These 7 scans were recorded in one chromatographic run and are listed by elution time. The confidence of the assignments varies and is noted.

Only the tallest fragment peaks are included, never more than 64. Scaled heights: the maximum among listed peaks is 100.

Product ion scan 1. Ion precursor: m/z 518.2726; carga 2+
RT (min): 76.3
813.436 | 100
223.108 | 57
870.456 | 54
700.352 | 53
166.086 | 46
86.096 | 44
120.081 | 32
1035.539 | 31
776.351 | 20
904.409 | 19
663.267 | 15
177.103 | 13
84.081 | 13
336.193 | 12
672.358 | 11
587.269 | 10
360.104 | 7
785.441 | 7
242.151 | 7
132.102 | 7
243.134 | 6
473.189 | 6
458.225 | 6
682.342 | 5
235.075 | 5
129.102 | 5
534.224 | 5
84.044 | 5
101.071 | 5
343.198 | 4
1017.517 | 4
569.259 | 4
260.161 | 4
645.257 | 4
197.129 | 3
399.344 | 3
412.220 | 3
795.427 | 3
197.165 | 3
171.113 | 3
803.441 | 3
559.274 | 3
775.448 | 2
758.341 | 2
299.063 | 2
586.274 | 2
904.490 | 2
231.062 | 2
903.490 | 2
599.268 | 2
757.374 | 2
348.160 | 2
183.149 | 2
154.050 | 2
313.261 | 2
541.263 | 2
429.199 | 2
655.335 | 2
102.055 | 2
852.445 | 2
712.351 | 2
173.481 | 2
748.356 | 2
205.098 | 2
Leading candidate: KVDDEILGF
Confidence in the match: 99%
Other candidates: none close
Formula: C47H74N10O16
Intensity explained: 76%
Interpreted peaks:
813.436 | 100 <b7>
223.108 | 57 <y2>
870.456 | 54 <b8>
700.352 | 53 <b6>
166.086 | 46 <y1>
86.096 | 44 <imm(L/I)>
120.081 | 32 <imm(F)>
1035.539 | 31 <parent>
776.351 | 20 <unassigned>
904.409 | 19 <unassigned>
663.267 | 15 <unassigned>
177.103 | 13 <unassigned>
84.081 | 13 <imm(K-17)>
336.193 | 12 <y3>
672.358 | 11 <a6>
587.269 | 10 <b5>
360.104 | 7 <int(DDE)>
785.441 | 7 <a7>
242.151 | 7 <unassigned>
132.102 | 7 <unassigned>
243.134 | 6 <int(EI)>
473.189 | 6 <int(DDEI)>
458.225 | 6 <b4>
682.342 | 5 <b6-18>
235.075 | 5 <unassigned>
129.102 | 5 <unassigned>
534.224 | 5 <unassigned>
84.044 | 5 <imm(E-18)>
101.071 | 5 <unassigned>
343.198 | 4 <b3>
1017.517 | 4 <unassigned>
569.259 | 4 <b5-18>
260.161 | 4 <unassigned>
645.257 | 4 <unassigned>
197.129 | 3 <unassigned>
399.344 | 3 <unassigned>
412.220 | 3 <unassigned>
795.427 | 3 <b7-18>
197.165 | 3 <unassigned>
171.113 | 3 <int(LG)>
803.441 | 3 <unassigned>
559.274 | 3 <a5>
775.448 | 2 <unassigned>
758.341 | 2 <unassigned>
299.063 | 2 <unassigned>
586.274 | 2 <unassigned>
904.490 | 2 <unassigned>
231.062 | 2 <int(DD)>
903.490 | 2 <unassigned>
599.268 | 2 <unassigned>
757.374 | 2 <unassigned>
348.160 | 2 <unassigned>
183.149 | 2 <unassigned>
154.050 | 2 <unassigned>
313.261 | 2 <unassigned>
541.263 | 2 <unassigned>
429.199 | 2 <unassigned>
655.335 | 2 <unassigned>
102.055 | 2 <imm(E)>
852.445 | 2 <b8-18>
712.351 | 2 <unassigned>
173.481 | 2 <unassigned>
748.356 | 2 <unassigned>
205.098 | 2 <y2-18>
Apparently also in the isolation window: SM(ox)LGEEIQL [z=2] - 132.102 (y1); 235.075 (b2); 260.161 (y2); 348.160 (b3); 534.224 (b5); 663.267 (b6); 776.351 (b7); 904.409 (b8)

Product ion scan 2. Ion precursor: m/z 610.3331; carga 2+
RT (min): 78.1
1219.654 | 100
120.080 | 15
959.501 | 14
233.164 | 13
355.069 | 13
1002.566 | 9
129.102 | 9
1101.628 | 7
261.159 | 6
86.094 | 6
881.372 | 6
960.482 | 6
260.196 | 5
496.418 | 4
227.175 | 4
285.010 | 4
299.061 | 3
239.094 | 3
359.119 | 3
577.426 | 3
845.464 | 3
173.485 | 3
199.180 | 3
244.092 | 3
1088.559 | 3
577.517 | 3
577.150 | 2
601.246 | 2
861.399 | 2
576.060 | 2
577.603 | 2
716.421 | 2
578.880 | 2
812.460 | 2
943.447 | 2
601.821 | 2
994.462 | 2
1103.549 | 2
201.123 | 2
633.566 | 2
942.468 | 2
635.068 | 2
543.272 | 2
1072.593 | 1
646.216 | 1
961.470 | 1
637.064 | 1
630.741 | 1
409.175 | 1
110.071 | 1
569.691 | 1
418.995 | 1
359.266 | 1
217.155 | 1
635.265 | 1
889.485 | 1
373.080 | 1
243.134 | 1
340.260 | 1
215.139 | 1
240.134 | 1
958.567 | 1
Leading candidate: FLNEDLEVKI
Confidence in the match: 99%
Other candidates: none close
Formula: C56H90N12O18
Intensity explained: 61%
Interpreted peaks:
1219.654 | 100 <parent>
120.080 | 15 <imm(F)>
959.501 | 14 <y8>
233.164 | 13 <a2>
355.069 | 13 <unassigned>
1002.566 | 9 <unassigned>
129.102 | 9 <unassigned>
1101.628 | 7 <unassigned>
261.159 | 6 <b2>
86.094 | 6 <imm(L/I)>
881.372 | 6 <unassigned>
960.482 | 6 <b8>
260.196 | 5 <y2>
496.418 | 4 <unassigned>
227.175 | 4 <unassigned>
285.010 | 4 <unassigned>
299.061 | 3 <unassigned>
239.094 | 3 <unassigned>
359.119 | 3 <int(NED)>
577.426 | 3 <unassigned>
845.464 | 3 <y7>
173.485 | 3 <unassigned>
199.180 | 3 <unassigned>
244.092 | 3 <unassigned>
1088.559 | 3 <b9>
577.517 | 3 <unassigned>
577.150 | 2 <unassigned>
601.246 | 2 <unassigned>
861.399 | 2 <b7>
576.060 | 2 <unassigned>
577.603 | 2 <unassigned>
716.421 | 2 <y6>
578.880 | 2 <unassigned>
812.460 | 2 <unassigned>
943.447 | 2 <b8-17>
601.821 | 2 <parent-17^2>
994.462 | 2 <unassigned>
1103.549 | 2 <unassigned>
201.123 | 2 <unassigned>
633.566 | 2 <unassigned>
942.468 | 2 <b8-18>
635.068 | 2 <unassigned>
543.272 | 2 <unassigned>
1072.593 | 1 <y9>
646.216 | 1 <unassigned>
961.470 | 1 <unassigned>
637.064 | 1 <unassigned>
630.741 | 1 <unassigned>
409.175 | 1 <unassigned>
110.071 | 1 <unassigned>
569.691 | 1 <unassigned>
418.995 | 1 <unassigned>
359.266 | 1 <y3>
217.155 | 1 <unassigned>
635.265 | 1 <unassigned>
889.485 | 1 <unassigned>
373.080 | 1 <unassigned>
243.134 | 1 <unassigned>
340.260 | 1 <unassigned>
215.139 | 1 <unassigned>
240.134 | 1 <unassigned>
958.567 | 1 <unassigned>

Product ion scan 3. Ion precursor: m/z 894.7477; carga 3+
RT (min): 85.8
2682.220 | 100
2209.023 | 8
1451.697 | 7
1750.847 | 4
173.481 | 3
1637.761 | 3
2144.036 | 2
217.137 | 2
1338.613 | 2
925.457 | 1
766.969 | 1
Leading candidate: MLNDPDM(ox)VLADPATEDTFRMDRL
Confidence in the match: 45%
Other candidates: M(ox)LNDPDMVLADPATEDTFRMDRL (prob. 15%)
Interpreted peaks for the first candidate:
2682.220 | 100 <parent>
2209.023 | 8 <y19>
1451.697 | 7 <y12>
1750.847 | 4 <y15>
173.481 | 3 <unassigned>
1637.761 | 3 <y14>
2144.036 | 2 <unassigned>
217.137 | 2 <a2>
1338.613 | 2 <unassigned>
925.457 | 1 <y16^2>
766.969 | 1 <unassigned>

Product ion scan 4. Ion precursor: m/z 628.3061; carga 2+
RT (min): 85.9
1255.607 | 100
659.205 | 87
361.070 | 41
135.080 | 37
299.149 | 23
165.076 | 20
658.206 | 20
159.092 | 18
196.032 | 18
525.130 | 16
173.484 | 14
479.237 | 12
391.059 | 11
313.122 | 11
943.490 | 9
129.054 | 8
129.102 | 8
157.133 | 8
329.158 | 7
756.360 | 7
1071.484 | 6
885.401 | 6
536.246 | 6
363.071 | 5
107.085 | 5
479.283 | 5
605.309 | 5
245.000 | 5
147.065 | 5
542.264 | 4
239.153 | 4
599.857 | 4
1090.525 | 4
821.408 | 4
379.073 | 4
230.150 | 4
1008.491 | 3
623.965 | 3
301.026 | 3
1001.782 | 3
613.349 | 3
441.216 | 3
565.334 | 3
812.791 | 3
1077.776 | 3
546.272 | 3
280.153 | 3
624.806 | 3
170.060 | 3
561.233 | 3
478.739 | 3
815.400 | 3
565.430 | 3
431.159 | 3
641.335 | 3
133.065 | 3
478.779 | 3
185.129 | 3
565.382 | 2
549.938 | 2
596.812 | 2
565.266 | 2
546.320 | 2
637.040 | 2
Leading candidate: ALWEDVTKM(ox)F
Confidence in the match: 90%
Other candidates: none close
Formula: C58H86N12O17S
Intensity explained: 31%
Interpreted peaks:
1255.607 | 100 <parent>
659.205 | 87 <unassigned>
361.070 | 41 <unassigned>
135.080 | 37 <unassigned>
299.149 | 23 <unassigned>
165.076 | 20 <unassigned>
658.206 | 20 <unassigned>
159.092 | 18 <imm(W)>
196.032 | 18 <unassigned>
525.130 | 16 <unassigned>
173.484 | 14 <unassigned>
479.237 | 12 <unassigned>
391.059 | 11 <unassigned>
313.122 | 11 <y2>
943.490 | 9 <b8>
129.054 | 8 <unassigned>
129.102 | 8 <unassigned>
157.133 | 8 <a2>
329.158 | 7 <unassigned>
756.360 | 7 <y6>
1071.484 | 6 <y8>
885.401 | 6 <y7>
536.246 | 6 <y8^2>
363.071 | 5 <unassigned>
107.085 | 5 <unassigned>
479.283 | 5 <unassigned>
605.309 | 5 <unassigned>
245.000 | 5 <unassigned>
147.065 | 5 <unassigned>
542.264 | 4 <y4>
239.153 | 4 <unassigned>
599.857 | 4 <unassigned>
1090.525 | 4 <b9>
821.408 | 4 <y7-64>
379.073 | 4 <unassigned>
230.150 | 4 <unassigned>
1008.491 | 3 <unassigned>
623.965 | 3 <unassigned>
301.026 | 3 <unassigned>
1001.782 | 3 <unassigned>
613.349 | 3 <unassigned>
441.216 | 3 <y3>
565.334 | 3 <unassigned>
812.791 | 3 <unassigned>
1077.776 | 3 <unassigned>
546.272 | 3 <unassigned>
280.153 | 3 <unassigned>
624.806 | 3 <unassigned>
170.060 | 3 <unassigned>
561.233 | 3 <unassigned>
478.739 | 3 <unassigned>
815.400 | 3 <b7>
565.430 | 3 <unassigned>
431.159 | 3 <unassigned>
641.335 | 3 <y5>
133.065 | 3 <unassigned>
478.779 | 3 <unassigned>
185.129 | 3 <b2>
565.382 | 2 <unassigned>
549.938 | 2 <unassigned>
596.812 | 2 <unassigned>
565.266 | 2 <unassigned>
546.320 | 2 <unassigned>
637.040 | 2 <unassigned>

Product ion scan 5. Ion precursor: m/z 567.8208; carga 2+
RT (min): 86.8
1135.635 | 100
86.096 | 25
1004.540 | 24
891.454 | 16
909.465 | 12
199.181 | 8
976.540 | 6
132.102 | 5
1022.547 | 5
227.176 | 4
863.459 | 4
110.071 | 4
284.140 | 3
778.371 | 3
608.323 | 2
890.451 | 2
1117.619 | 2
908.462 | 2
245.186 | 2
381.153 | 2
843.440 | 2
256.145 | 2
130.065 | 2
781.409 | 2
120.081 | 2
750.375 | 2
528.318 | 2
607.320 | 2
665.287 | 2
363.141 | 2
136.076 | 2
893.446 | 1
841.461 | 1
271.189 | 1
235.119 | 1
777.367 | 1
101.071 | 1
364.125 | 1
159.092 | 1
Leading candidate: LLQDHPWLL
Confidence in the match: 99%
Other candidates: none close
Formula: C55H83N13O13
Intensity explained: 23%
Interpreted peaks:
1135.635 | 100 <unassigned>
86.096 | 25 <imm(L/I)>
1004.540 | 24 <unassigned>
891.454 | 16 <unassigned>
909.465 | 12 <unassigned>
199.181 | 8 <a2>
976.540 | 6 <unassigned>
132.102 | 5 <y1>
1022.547 | 5 <unassigned>
227.176 | 4 <b2>
863.459 | 4 <unassigned>
110.071 | 4 <imm(H)>
284.140 | 3 <unassigned>
778.371 | 3 <unassigned>
608.323 | 2 <unassigned>
890.451 | 2 <b7>
1117.619 | 2 <unassigned>
908.462 | 2 <y7>
245.186 | 2 <y2>
381.153 | 2 <int(QDH)>
843.440 | 2 <unassigned>
256.145 | 2 <unassigned>
130.065 | 2 <unassigned>
781.409 | 2 <unassigned>
120.081 | 2 <unassigned>
750.375 | 2 <unassigned>
528.318 | 2 <y4>
607.320 | 2 <b5>
665.287 | 2 <unassigned>
363.141 | 2 <unassigned>
136.076 | 2 <unassigned>
893.446 | 1 <unassigned>
841.461 | 1 <unassigned>
271.189 | 1 <unassigned>
235.119 | 1 <unassigned>
777.367 | 1 <unassigned>
101.071 | 1 <imm(Q)>
364.125 | 1 <unassigned>
159.092 | 1 <imm(W)>

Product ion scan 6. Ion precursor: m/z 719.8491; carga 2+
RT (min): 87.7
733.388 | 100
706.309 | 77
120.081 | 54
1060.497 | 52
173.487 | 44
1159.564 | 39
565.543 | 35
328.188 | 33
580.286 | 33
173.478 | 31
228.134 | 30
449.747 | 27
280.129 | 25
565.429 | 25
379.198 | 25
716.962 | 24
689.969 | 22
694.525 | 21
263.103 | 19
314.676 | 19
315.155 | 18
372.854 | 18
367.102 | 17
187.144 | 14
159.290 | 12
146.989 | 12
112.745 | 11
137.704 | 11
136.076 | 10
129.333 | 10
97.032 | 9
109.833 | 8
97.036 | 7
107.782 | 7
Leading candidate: TM(ox)QESLPSGIVNF
Confidence in the match: 90%
Other candidates: none close
Formula: C62H99N15O22S
Intensity explained: 43%
Interpreted peaks:
733.388 | 100 <y7>
706.309 | 77 <b6>
120.081 | 54 <imm(F)>
1060.497 | 52 <b10>
173.487 | 44 <unassigned>
1159.564 | 39 <b11>
565.543 | 35 <unassigned>
328.188 | 33 <unassigned>
580.286 | 33 <unassigned>
173.478 | 31 <unassigned>
228.134 | 30 <unassigned>
449.747 | 27 <unassigned>
280.129 | 25 <y2>
565.429 | 25 <unassigned>
379.198 | 25 <y3>
716.962 | 24 <unassigned>
689.969 | 22 <unassigned>
694.525 | 21 <unassigned>
263.103 | 19 <y2-17>
314.676 | 19 <unassigned>
315.155 | 18 <unassigned>
372.854 | 18 <unassigned>
367.102 | 17 <unassigned>
187.144 | 14 <unassigned>
159.290 | 12 <unassigned>
146.989 | 12 <unassigned>
112.745 | 11 <unassigned>
137.704 | 11 <unassigned>
136.076 | 10 <unassigned>
129.333 | 10 <unassigned>
97.032 | 9 <unassigned>
109.833 | 8 <unassigned>
97.036 | 7 <unassigned>
107.782 | 7 <unassigned>

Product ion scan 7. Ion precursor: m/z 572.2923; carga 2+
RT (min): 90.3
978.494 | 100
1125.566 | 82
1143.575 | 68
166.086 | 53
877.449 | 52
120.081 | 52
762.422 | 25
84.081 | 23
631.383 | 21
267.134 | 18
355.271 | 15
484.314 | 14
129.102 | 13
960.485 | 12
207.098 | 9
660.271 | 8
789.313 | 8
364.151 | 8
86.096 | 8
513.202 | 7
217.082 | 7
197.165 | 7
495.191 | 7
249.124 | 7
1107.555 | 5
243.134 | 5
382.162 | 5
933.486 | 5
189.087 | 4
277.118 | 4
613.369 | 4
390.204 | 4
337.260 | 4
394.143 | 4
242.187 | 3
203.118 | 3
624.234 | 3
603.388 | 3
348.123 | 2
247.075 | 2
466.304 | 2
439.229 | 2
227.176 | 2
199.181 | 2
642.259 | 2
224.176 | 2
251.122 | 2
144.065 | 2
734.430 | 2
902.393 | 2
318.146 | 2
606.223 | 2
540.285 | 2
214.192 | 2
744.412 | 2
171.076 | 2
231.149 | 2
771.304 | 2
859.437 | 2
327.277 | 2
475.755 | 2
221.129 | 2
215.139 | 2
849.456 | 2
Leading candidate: KLIEFMDTF
Confidence in the match: 99%
Other candidates: none close
Formula: C54H82N10O15S
Intensity explained: 80%
Interpreted peaks:
978.494 | 100 <b8>
1125.566 | 82 <unassigned>
1143.575 | 68 <parent>
166.086 | 53 <y1>
877.449 | 52 <b7>
120.081 | 52 <imm(F)>
762.422 | 25 <b6>
84.081 | 23 <imm(K-17)>
631.383 | 21 <b5>
267.134 | 18 <y2>
355.271 | 15 <b3>
484.314 | 14 <b4>
129.102 | 13 <unassigned>
960.485 | 12 <b8-18>
207.098 | 9 <unassigned>
660.271 | 8 <y5>
789.313 | 8 <y6>
364.151 | 8 <y3-18>
86.096 | 8 <imm(L/I)>
513.202 | 7 <y4>
217.082 | 7 <int(DT)>
197.165 | 7 <unassigned>
495.191 | 7 <y4-18>
249.124 | 7 <y2-18>
1107.555 | 5 <unassigned>
243.134 | 5 <int(IE)>
382.162 | 5 <y3>
933.486 | 5 <unassigned>
189.087 | 4 <int(DT-28)>
277.118 | 4 <int(EF)>
613.369 | 4 <b5-18>
390.204 | 4 <int(IEF)>
337.260 | 4 <b3-18>
394.143 | 4 <int(FMD)>
242.187 | 3 <b2>
203.118 | 3 <unassigned>
624.234 | 3 <unassigned>
603.388 | 3 <a5>
348.123 | 2 <int(MDT)>
247.075 | 2 <int(MD)>
466.304 | 2 <b4-18>
439.229 | 2 <b7^2>
227.176 | 2 <int(LI)>
199.181 | 2 <int(LI-28)>
642.259 | 2 <y5-18>
224.176 | 2 <b2-18>
251.122 | 2 <unassigned>
144.065 | 2 <unassigned>
734.430 | 2 <a6>
902.393 | 2 <y7>
318.146 | 2 <unassigned>
606.223 | 2 <unassigned>
540.285 | 2 <unassigned>
214.192 | 2 <a2>
744.412 | 2 <b6-18>
171.076 | 2 <unassigned>
231.149 | 2 <unassigned>
771.304 | 2 <y6-18>
859.437 | 2 <b7-18>
327.277 | 2 <a3>
475.755 | 2 <unassigned>
221.129 | 2 <unassigned>
215.139 | 2 <int(IE-28)>
849.456 | 2 <a7>

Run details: The sample is from Homo sapiens. The study characterises the HLA class I immunopeptidome of an Ewing sarcoma cell line expressing HLA-A*02:01 to find presented epitopes of the tumour-associated antigen LOXHD1. Cells were analysed before and after interferon gamma exposure, and the eluted peptides were fractionated into pools before LC-MS. Sample details: run type: fraction series; strain: SK-N-MC expressing HLA-A*02:01; material: cells; health: Ewing sarcoma; treatment: untreated; extract: HLA class I peptides (bb7.2 immunoprecipitation); fraction: 7. Peptides analyzed as is, no protease digest. Instrument | Orbitrap Fusion.